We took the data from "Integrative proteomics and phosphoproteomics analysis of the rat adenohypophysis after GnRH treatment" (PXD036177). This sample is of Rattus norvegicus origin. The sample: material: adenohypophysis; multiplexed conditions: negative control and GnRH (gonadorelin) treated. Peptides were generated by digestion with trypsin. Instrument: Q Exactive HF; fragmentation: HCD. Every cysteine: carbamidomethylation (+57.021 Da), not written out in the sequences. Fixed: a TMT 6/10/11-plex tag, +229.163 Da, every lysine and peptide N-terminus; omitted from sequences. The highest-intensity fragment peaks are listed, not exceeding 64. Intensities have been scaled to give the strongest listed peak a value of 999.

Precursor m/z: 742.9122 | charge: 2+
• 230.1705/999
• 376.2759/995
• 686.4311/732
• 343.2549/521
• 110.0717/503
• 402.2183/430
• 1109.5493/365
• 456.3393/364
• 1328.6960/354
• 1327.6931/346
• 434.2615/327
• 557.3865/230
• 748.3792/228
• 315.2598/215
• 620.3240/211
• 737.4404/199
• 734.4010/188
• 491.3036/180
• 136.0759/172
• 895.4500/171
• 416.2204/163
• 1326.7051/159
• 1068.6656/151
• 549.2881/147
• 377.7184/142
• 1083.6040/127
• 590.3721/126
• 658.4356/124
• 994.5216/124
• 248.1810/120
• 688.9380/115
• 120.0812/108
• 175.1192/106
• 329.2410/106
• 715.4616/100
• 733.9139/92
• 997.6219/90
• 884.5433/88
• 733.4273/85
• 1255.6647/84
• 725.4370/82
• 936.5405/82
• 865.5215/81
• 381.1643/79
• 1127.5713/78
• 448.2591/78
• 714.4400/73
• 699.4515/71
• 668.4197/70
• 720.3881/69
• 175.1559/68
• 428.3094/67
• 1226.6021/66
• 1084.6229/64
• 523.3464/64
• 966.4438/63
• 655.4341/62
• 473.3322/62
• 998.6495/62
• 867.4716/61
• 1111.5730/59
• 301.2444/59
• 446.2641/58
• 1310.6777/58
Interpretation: GDFAQFVDK
Probability: 0.99
Monoisotopic mass: 1483.8077 Da | Share of listed intensity explained: 41% | Backbone bonds with an ion: 7 of 8 | Protein match: Albumin (Alb, P02770) | Species: Rattus norvegicus | Peptide ends: one end was not made by the enzyme | Order not fixed by the main ion series: G1-D2
Peak annotations:
• 230.1705/999 = tag ion
• 376.2759/995 = y1
• 686.4311/732 = ?
• 343.2549/521 = ?
• 110.0717/503 = ?
• 402.2183/430 = b2
• 1109.5493/365 = b8
• 456.3393/364 = ?
• 1328.6960/354 = ?
• 1327.6931/346 = ?
• 434.2615/327 = ?
• 557.3865/230 = ?
• 748.3792/228 = b5
• 315.2598/215 = ?
• 620.3240/211 = b4
• 737.4404/199 = y4
• 734.4010/188 = parent-NH3++
• 491.3036/180 = y2
• 136.0759/172 = ?
• 895.4500/171 = b6
• 416.2204/163 = ?
• 1326.7051/159 = ?
• 1068.6656/151 = ?
• 549.2881/147 = b3
• 377.7184/142 = ?
• 1083.6040/127 = y7
• 590.3721/126 = y3
• 658.4356/124 = ?
• 994.5216/124 = b7
• 248.1810/120 = ?
• 688.9380/115 = ?
• 120.0812/108 = Imm-F
• 175.1192/106 = ?
• 329.2410/106 = ?
• 715.4616/100 = ?
• 733.9139/92 = parent-H2O++
• 997.6219/90 = ?
• 884.5433/88 = ?
• 733.4273/85 = ?
• 1255.6647/84 = ?
• 725.4370/82 = ?
• 936.5405/82 = y6
• 865.5215/81 = ?
• 381.1643/79 = ?
• 1127.5713/78 = ?
• 448.2591/78 = ?
• 714.4400/73 = ?
• 699.4515/71 = ?
• 668.4197/70 = ?
• 720.3881/69 = a5
• 175.1559/68 = ?
• 428.3094/67 = ?
• 1226.6021/66 = ?
• 1084.6229/64 = ?
• 523.3464/64 = ?
• 966.4438/63 = ?
• 655.4341/62 = ?
• 473.3322/62 = ?
• 998.6495/62 = ?
• 867.4716/61 = ?
• 1111.5730/59 = ?
• 301.2444/59 = ?
• 446.2641/58 = ?
• 1310.6777/58 = ?